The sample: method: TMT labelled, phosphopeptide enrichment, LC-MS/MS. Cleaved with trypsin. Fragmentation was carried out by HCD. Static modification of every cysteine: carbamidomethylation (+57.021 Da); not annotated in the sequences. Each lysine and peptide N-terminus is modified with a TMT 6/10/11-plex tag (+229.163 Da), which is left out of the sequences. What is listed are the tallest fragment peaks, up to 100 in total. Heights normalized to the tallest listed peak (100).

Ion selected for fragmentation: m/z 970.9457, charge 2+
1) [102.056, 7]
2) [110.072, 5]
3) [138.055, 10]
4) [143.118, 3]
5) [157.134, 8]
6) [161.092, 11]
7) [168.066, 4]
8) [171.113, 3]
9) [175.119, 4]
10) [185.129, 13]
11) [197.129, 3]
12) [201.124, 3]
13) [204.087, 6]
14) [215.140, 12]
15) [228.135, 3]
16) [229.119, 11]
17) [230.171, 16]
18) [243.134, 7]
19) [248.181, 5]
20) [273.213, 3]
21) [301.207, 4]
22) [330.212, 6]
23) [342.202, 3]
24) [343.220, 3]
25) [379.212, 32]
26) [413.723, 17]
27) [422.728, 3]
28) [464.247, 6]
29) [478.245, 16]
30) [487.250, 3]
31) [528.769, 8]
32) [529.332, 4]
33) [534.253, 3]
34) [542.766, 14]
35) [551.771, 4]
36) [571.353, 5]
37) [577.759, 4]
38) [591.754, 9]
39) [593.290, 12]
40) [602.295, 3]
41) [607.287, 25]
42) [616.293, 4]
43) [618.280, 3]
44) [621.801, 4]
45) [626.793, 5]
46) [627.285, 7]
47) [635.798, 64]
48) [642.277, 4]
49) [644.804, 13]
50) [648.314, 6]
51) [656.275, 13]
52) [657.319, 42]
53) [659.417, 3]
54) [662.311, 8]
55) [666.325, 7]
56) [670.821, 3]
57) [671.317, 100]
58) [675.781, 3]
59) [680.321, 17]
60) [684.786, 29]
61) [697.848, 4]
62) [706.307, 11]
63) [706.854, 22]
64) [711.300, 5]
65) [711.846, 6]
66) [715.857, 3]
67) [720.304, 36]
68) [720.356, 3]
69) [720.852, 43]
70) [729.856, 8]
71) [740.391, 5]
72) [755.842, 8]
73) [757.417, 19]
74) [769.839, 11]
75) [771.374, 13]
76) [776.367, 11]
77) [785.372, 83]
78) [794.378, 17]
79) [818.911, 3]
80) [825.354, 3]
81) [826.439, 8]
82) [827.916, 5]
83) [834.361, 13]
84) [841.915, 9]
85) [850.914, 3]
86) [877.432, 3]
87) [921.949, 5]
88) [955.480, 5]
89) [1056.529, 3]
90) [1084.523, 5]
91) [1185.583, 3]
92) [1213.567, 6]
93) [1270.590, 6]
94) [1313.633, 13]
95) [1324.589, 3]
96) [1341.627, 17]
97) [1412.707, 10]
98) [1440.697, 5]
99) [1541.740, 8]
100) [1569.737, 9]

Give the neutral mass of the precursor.
First m/z − 1.00728, then × 2: 1939.877 Da.

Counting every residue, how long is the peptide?
Residues: 16.

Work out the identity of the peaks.
imm. E: 102.056
int(AV-CO): 143.118
int(LA-CO): 157.134
y2: 161.092
int(AV): 171.113
int(LA): 185.129
int(VE-CO): 201.124
int(EL-CO): 215.140
int(GAV): 228.135
int(VE): 229.119
whole tag: 230.171
int(EL): 243.134
a1: 273.213
b1: 301.207
int(VEL): 342.202
b8-H3PO4++: 542.766
b3: 571.353
b8++: 591.754
b9-H3PO4++: 607.287
b10-H3PO4++: 635.798
b9++: 656.275
b11-H3PO4++: 671.317
b10-H2O++: 675.781
b10++: 684.786
b11-H2O++: 711.300
b11++: 720.304
b12-H3PO4++: 720.852
b5-NH3: 740.391
b5: 757.417
b12++: 769.839
b13-H3PO4++: 785.372
b13-H2O++: 825.354
b6-H3PO4: 826.439
b13++: 834.361
b14-H3PO4++: 841.915
b15-H3PO4++: 877.432
precursor-H3PO4++: 921.949
b7-H3PO4: 955.480
b8-H3PO4: 1084.523
b9-H3PO4: 1213.567
b10-H3PO4: 1270.590
b11-H3PO4: 1341.627
b12-H3PO4: 1440.697
b13-H3PO4: 1569.737

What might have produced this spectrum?
ANRADS[+79.9663]EEEGAVELAA - secure, 99%

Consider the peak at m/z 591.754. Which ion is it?
mz=591.754; ion=b8++; description=the first 8 residues (ANRADSEE), charge 2+

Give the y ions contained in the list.
y2.

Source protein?
Cytoplasmic dynein 1 intermediate chain 1 (Dync1i1, O88485), residues 613 to 628.

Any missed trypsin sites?
Yes, 1; the enzyme did not cut after R3.